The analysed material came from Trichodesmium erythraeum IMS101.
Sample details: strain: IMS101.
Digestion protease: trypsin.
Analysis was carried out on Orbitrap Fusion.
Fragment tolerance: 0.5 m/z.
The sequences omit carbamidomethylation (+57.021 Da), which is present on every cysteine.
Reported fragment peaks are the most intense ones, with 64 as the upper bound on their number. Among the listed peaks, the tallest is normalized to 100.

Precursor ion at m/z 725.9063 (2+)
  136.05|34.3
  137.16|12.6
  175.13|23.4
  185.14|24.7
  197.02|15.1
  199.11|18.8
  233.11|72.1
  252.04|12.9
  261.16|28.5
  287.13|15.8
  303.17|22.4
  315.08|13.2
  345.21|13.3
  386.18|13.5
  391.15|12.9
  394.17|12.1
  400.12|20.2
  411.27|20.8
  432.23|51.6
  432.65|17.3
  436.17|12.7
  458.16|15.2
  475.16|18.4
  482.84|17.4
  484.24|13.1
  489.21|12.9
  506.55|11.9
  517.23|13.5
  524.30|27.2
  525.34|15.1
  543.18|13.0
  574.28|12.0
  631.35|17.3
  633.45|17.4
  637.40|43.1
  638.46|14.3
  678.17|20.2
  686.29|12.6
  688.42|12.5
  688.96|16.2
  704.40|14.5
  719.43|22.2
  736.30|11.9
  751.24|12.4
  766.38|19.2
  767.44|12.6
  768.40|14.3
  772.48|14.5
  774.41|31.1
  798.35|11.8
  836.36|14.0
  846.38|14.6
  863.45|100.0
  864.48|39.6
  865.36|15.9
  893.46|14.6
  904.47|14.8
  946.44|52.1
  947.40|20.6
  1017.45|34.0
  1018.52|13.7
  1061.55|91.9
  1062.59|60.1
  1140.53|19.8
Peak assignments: 175.13 y1, 233.11 a2, 261.16 b2, 394.17 y3-NH3, 411.27 y3, 432.23 y7++, 482.84 y8++, 524.30 y4, 637.40 y5, 638.46 y5 M+1, 766.38 y6, 863.45 y7, 864.48 y7 M+1, 1061.55 y9, 1062.59 y9 M+1
Assignment: FLEPTPEILVHR
Confidence: high, 99%
Also possible: none in contention
Modifications: none | Formula: C68H107N17O18 | Calculated mass: 1449.7980 Da | Precursor error: +0.0 ppm | Intensity explained: 42% | Species: Trichodesmium erythraeum